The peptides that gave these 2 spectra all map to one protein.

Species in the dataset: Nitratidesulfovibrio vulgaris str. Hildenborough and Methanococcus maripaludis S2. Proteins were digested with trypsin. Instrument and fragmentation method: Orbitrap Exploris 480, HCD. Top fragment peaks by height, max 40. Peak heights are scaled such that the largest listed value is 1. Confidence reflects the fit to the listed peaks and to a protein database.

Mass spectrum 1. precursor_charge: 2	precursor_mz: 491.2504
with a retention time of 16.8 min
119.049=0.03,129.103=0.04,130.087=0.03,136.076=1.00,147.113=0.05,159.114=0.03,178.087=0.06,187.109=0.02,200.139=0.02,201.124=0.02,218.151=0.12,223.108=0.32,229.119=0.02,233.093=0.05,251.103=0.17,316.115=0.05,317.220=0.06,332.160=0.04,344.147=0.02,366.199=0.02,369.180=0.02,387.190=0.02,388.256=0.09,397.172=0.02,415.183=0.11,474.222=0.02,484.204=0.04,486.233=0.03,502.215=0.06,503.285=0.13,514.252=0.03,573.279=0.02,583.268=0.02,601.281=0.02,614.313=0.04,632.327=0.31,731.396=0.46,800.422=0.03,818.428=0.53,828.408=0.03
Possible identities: {"YSVEDAVAK": "99%"}
Identified fragments: y(1)-H2O at 129.103, y(1)-NH3 at 130.087, immonium Y at 136.076, y(1) at 147.113, int SV-CO at 159.114, int SV at 187.109, y(2)-H2O at 200.139, y(2)-NH3 at 201.124, y(2) at 218.151, a(2) at 223.108, int VE at 229.119, b(2)-H2O at 233.093, b(2) at 251.103, int EDA at 316.115, y(3) at 317.220, b(3)-H2O at 332.160, int VED at 344.147, y(7)++ at 366.199, y(4) at 388.256, int VEDA at 415.183, y(5) at 503.285, y(6)-H2O at 614.313, y(6) at 632.327, y(7) at 731.396, y(8)-H2O at 800.422, y(8) at 818.428

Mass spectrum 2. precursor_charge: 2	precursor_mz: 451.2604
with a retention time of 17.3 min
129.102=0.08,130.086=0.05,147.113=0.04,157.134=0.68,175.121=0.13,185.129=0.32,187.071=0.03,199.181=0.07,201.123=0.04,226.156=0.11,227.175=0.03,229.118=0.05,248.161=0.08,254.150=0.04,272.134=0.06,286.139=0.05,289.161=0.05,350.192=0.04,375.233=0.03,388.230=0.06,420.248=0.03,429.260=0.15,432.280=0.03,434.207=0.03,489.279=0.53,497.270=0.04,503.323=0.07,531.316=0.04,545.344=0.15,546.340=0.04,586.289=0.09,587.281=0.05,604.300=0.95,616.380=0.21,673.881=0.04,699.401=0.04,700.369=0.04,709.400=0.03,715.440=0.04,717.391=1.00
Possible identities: {"ALIDTVNR": "99%"}
Identified fragments: a(2) at 157.134, y(1) at 175.121, b(2) at 185.129, int LI-CO at 199.181, int TV at 201.123, int LI at 227.175, int ID at 229.118, y(2)-NH3 at 272.134, y(2) at 289.161, y(6)-H2O++ at 350.192, y(3) at 388.230, y(4) at 489.279, y(5)-H2O at 586.289, y(5)-NH3 at 587.281, y(5) at 604.300, y(6)-NH3 at 700.369, y(6) at 717.391

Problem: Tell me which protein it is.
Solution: Large ribosomal subunit protein uL1 (rplA, Q727D0, Nitratidesulfovibrio vulgaris).

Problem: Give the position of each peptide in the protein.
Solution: YSVEDAVAK (21-29), ALIDTVNR (191-198).

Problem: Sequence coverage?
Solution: Coverage = 17/235 residues = 7%.